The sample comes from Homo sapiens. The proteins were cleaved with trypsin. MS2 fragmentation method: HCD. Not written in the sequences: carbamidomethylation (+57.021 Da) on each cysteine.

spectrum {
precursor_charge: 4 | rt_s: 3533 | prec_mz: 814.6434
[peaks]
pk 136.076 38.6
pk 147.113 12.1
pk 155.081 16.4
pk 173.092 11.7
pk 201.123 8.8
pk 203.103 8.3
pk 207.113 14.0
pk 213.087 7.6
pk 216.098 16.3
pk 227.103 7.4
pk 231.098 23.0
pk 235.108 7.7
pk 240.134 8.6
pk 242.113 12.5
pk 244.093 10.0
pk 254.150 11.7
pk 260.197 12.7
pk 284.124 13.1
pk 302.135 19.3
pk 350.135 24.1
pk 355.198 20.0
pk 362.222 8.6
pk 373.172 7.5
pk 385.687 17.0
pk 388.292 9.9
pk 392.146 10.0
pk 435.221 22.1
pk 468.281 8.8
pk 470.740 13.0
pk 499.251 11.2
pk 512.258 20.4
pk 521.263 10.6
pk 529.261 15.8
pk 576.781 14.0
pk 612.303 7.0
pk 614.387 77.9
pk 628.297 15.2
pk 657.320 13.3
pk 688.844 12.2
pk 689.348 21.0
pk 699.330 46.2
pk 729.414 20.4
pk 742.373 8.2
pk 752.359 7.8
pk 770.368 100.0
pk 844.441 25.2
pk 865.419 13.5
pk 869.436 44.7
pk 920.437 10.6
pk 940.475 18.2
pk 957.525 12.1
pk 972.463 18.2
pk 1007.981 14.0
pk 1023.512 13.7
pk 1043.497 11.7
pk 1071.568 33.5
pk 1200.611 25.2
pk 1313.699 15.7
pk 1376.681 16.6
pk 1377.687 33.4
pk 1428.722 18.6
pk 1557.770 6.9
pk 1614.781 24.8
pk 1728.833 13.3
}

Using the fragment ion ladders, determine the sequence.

The precursor is at m/z 814.6434, its charge is 4+, and its neutral mass is 3254.544 Da.

y ions, from the C-terminus, starting at water plus a proton (19.018):
y1 147.113: +128.095 = K
y2 260.197: +113.084 = L/I
y3 388.292: +128.095 = K
y5 614.387: +226.095 = tentatively E + P, order unknown
y6 729.414: +115.027 = D
y7 844.441: +115.027 = D
y8 957.525: +113.084 = L/I
y9 1071.568: +114.043 = N
y10 1200.611: +129.043 = E
y11 1313.699: +113.088 = L/I
y12 1428.722: +115.023 = D
y13 1557.770: +129.048 = E
y14 1614.781: +57.011 = G
y15 1728.833: +114.052 = N
From the last y ion to the whole peptide (MH+): 1526.72 = an open gap

From a start of one proton (1.007), the b ions read from the N-terminal end:
b(n) 242.113: +241.106 = an open gap
b(n) 499.251: +257.138 = tentatively E + K, or R + T, order unknown
b(n) 628.297: +129.046 = E
b(n) 699.330: +71.033 = A
b(n) 770.368: +71.038 = A
b(n) 869.436: +99.068 = V
b(n) 940.475: +71.039 = A

From b 940.475, y 1728.833 and the neutral mass: 587.25 = an open gap

Together the steps give <gap 241.106><gap 257.138>EAAVA<gap 587.25>NGEDLENLDD<gap 226.095>KLK, with each open stretch written as its mass. I and L are not distinguished.

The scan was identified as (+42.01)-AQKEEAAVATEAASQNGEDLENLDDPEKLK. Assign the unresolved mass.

(+42.01)-AQ weighs 241.106, for the gap of 241.106.
KE weighs 257.138, for the gap of 257.138.
TEAASQ weighs 587.255, for the gap of 587.25.
PE weighs 226.095, for the gap of 226.095.
Peptide mass: 3254.543 Da (calculated).

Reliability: 0.99
Fragment assignments:
mz,ion
147.11,y1
260.20,y2
388.29,y3
614.39,y5
729.41,y6
844.44,y7
957.53,y8
1071.57,y9
1200.61,y10
1313.70,y11
1428.72,y12
1557.77,y13
1614.78,y14
1728.83,y15
972.46,y17^2
1007.98,y18^2
1043.50,y19^2
242.11,b2
499.25,b4
628.30,b5
699.33,b6
770.37,b7
385.69,b7^2
869.44,b8
435.22,b8^2
940.48,b9
470.74,b9^2
521.26,b10^2
920.44,y16-NH3^2
752.36,b7-H2O
1023.51,b10-H2O
512.26,b10-H2O^2
576.78,b11-H2O^2
612.30,b12-H2O^2
742.37,a7
155.08,internal AT-H2O
173.09,internal AT
203.10,internal TE-CO
213.09,internal DP
216.10,internal SQ
227.10,internal PE
231.10,internal TE
244.09,internal EN
284.12,internal ATE-H2O
302.14,internal ATE
355.20,internal PEK
373.17,internal ATEA
468.28,internal PEKL